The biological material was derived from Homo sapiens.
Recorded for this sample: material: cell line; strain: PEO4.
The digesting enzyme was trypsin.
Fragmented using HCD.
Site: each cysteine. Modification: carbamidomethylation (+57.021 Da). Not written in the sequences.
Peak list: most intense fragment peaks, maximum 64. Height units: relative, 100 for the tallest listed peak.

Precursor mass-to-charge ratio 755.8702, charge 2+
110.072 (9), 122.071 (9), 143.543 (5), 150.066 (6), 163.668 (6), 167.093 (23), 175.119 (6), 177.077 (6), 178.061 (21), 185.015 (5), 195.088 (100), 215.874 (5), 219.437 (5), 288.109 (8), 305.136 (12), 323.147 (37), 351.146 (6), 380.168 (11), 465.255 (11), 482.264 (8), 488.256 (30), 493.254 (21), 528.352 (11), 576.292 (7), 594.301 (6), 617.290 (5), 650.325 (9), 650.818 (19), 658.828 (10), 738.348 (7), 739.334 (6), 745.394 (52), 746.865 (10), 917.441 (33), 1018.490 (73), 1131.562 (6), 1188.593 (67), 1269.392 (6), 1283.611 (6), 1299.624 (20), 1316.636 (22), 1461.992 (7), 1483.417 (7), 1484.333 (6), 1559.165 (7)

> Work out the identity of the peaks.
175.12 y1 +R, 488.26 y4 +GQQ, 617.29 y5 +E, 745.39 y6 +K, 917.44 y8 +GD, 1018.49 y9 +T, 1131.56 y10 +I, 1188.59 y11 +G, 1316.64 y12 +Q, 658.83 y12++, 195.09 b2 +GH, 323.15 b3 +Q, 380.17 b4 +G, 493.25 b5 +I, 594.30 b6 +T, 1299.62 y12-NH3, 650.33 y12-NH3++, 177.08 b2-H2O, 305.14 b3-H2O, 576.29 b6-H2O, 167.09 a2, 465.26 a5, 746.87 precursor-H2O++, 110.07 H immonium

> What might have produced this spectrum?
GHQGITGDKEGQQR [confident, 99%]

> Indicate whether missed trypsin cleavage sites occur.
1; cleavage was missed after K9.

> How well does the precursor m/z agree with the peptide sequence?
Calculation gives m/z 755.8715, hence an error of -1.7 ppm.

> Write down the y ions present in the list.
y1, y4, y5, y6, y8, y9, y10, y11 and y12.